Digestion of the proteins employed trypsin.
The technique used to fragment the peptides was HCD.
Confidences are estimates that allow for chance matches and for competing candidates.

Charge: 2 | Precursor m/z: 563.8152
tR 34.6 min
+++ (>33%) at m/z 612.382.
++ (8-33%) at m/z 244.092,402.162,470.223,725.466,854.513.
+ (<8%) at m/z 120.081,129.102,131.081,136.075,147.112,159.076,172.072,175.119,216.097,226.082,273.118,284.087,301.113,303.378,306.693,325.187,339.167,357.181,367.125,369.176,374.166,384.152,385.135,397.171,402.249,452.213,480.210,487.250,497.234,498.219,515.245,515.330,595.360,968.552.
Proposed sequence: TGNELPINLR [99%]
Mods: none
Formula: C48H83N15O16
Theoretical neutral mass: 1125.6142 Da
Intensity explained: 85%
Bonds covered: 7 of 9
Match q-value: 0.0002
Precursor neutral mass: 1125.616 Da
Residues the ladder does not order: T1-G2, N8-L9
Assigned peaks: 612.382 y5, 725.466 y6, 402.162 b4, 854.513 y7, 244.092 NE internal, 273.118 b3, 159.076 b2, 175.119 y1, 385.135 b4-NH3, 595.360 y5-NH3, 498.219 b5-NH3, 968.552 y8, 402.249 y3, 515.245 b5, 374.166 a4, 131.081 a2, 306.693 y5^2, 384.152 b4-H2O, 487.250 a5, 226.082 NE-H2O internal, 515.330 y4, 301.113 GNE internal, 172.072 GN internal, 216.097 NE-CO internal, 497.234 b5-H2O, 325.187 PIN internal